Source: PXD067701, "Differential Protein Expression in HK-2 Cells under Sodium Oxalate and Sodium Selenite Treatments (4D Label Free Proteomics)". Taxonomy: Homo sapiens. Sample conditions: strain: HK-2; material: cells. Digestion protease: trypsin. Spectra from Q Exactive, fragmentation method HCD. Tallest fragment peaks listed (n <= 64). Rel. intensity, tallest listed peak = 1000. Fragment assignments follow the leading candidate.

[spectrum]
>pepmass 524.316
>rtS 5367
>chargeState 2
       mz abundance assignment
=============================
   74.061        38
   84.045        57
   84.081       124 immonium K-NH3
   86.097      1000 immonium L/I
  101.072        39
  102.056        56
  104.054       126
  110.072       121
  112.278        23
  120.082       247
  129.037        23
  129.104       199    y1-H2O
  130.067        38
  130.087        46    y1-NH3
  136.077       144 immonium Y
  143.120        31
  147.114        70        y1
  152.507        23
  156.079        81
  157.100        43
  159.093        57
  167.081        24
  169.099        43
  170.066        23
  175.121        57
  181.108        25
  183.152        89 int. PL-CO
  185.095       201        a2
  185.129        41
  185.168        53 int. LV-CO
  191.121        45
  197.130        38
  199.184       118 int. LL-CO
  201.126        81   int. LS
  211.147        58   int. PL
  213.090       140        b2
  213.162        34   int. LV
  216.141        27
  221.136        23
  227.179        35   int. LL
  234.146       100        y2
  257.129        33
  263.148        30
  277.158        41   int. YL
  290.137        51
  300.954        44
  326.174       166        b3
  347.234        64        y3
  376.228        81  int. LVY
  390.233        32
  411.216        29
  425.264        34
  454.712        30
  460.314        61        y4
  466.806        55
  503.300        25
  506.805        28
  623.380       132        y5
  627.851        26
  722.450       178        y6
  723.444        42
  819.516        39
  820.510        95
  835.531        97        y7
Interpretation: DPLVYLLSK - 0.99
Mods: none | Theoretical neutral mass: 1046.6012 Da | Intensity explained: 63% | Species: Homo sapiens | Precursor neutral mass: 1046.617 Da